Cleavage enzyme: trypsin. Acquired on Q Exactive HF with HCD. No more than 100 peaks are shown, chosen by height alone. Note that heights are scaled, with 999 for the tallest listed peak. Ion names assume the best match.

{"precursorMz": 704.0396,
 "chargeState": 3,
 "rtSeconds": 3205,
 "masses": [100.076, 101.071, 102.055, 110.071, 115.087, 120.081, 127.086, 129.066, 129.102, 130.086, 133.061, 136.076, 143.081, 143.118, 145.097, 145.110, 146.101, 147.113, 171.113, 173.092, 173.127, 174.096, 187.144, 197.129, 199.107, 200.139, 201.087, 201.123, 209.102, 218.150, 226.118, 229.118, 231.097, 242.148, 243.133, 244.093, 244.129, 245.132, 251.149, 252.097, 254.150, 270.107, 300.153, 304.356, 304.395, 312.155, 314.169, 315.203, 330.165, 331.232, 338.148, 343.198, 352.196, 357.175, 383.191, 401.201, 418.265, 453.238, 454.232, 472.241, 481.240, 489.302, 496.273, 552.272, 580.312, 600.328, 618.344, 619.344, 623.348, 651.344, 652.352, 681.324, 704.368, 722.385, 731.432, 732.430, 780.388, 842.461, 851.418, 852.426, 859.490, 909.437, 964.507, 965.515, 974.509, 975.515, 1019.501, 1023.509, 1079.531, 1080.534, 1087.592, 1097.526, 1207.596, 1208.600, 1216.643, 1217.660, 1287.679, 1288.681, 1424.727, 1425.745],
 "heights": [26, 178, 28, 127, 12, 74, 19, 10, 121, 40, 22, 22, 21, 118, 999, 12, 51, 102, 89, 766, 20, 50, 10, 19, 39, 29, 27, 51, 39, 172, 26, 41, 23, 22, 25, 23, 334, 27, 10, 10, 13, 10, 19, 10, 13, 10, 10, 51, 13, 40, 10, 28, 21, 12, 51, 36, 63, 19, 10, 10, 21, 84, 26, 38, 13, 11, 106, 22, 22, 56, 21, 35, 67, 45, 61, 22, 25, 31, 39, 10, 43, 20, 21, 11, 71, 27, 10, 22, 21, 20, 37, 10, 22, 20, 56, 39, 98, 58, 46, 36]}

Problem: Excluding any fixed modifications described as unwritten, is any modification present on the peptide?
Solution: Negative.

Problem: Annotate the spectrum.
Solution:
145.10,a2+
173.09,b2+
244.13,b3+
101.07,Q immonium
218.15,y2+
110.07,H immonium
129.10,y1-H2O+
143.12,internal-AV-CO
147.11,y1+
1287.68,y12+
171.11,internal-AV
489.30,y5+
974.51,y9+
418.27,y4+
1288.68,y12+ iso1
1216.64,y11+
315.20,a4+
146.10,a2+ iso1
201.12,y2-NH3+
174.10,b2+ iso1
1424.73,y13+
859.49,y8+
229.12,internal-VE
130.09,y1-NH3+
331.23,y3+
209.10,internal-HA
1087.59,y10+
401.20,internal-AVET
842.46,y8-NH3+
200.14,y2-H2O+
102.06,E immonium
343.20,b4+
975.52,y9+ iso1
245.13,b3+ iso1
201.09,internal-AE
226.12,b3-H2O+
243.13,internal-EI
231.10,internal-ET
242.15,internal-LQ
1023.51,b10+
143.08,internal-AA
481.24,internal-ETLH
352.20,internal-TLH
300.15,internal-AVE
330.17,internal-VET
115.09,internal-AA-CO
600.33,y6-NH3+
312.16,internal-VET-H2O
472.24,b5+
251.15,internal-LH
314.17,internal-AEI
454.23,b5-H2O+
338.15,internal-HAE

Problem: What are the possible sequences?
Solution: TAAVETLHAEIDELQASIAK - secure

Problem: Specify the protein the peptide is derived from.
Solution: Uncharacterized protein (PCOR1329_LOCUS75425, A0ABN9XG93, Prorocentrum cordatum), residues 330 to 349.

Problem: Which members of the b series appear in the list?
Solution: b2, b3, b4, b5 and b10.

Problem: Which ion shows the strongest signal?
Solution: The peak at m/z 145.097 comes from a2+, that is, the first 2 residues (TA), charge 1+, minus CO.

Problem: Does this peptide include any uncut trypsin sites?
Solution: None.